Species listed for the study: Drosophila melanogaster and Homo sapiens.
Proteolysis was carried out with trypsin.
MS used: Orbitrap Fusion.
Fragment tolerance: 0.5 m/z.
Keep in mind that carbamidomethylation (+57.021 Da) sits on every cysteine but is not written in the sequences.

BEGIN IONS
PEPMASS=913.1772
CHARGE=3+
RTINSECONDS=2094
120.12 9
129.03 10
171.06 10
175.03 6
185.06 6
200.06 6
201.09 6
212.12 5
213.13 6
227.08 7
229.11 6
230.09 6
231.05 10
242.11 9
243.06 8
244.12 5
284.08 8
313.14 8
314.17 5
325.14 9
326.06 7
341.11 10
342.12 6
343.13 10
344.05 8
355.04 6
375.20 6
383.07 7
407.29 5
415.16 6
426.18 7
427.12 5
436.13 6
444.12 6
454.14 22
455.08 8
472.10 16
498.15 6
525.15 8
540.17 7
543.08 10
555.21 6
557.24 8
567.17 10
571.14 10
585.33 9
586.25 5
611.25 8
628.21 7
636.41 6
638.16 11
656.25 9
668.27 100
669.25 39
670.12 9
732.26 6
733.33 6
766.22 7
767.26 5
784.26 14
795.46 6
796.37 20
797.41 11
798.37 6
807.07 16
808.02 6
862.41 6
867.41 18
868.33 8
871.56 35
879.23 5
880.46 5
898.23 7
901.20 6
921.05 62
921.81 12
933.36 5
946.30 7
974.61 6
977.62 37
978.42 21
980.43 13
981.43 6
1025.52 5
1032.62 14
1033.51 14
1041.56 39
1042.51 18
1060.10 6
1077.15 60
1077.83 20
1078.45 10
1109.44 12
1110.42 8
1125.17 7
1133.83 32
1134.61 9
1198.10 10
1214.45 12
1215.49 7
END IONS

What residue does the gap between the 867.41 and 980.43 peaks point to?
The distance between the peaks is 113.02, which fits the residue mass of leucine or isoleucine (L/I), 113.08.

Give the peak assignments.
175.03,y1+
375.20,y3+
571.14,y5+
668.27,y6+
796.37,y7+
867.41,y8+
980.43,y9+
1109.44,y10+
555.21,y10++
807.07,y14++
871.56,y15++
921.05,y16++
977.62,y17++
1041.56,y18++
1077.15,y19++
1133.83,y20++
1198.10,y21++
171.06,b2+
242.11,b3+
343.13,b4+
472.10,b5+
585.33,b6+
656.25,b7+
784.26,b8+
1032.62,y18-H2O++
325.14,b4-H2O+
454.14,b5-H2O+
567.17,b6-H2O+
638.16,b7-H2O+
444.12,a5+
557.24,a6+
455.08,b5-H2O+ 13C
797.41,y7+ 13C
868.33,y8+ 13C
981.43,y9+ 13C
1110.42,y10+ 13C

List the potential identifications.
1. LGATELAQLVEFQDIELAKPPVLSR (99%)

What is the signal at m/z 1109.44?
m/z 1109.44 = y10+; the last 10 residues (ELAKPPVLSR), charge 1+.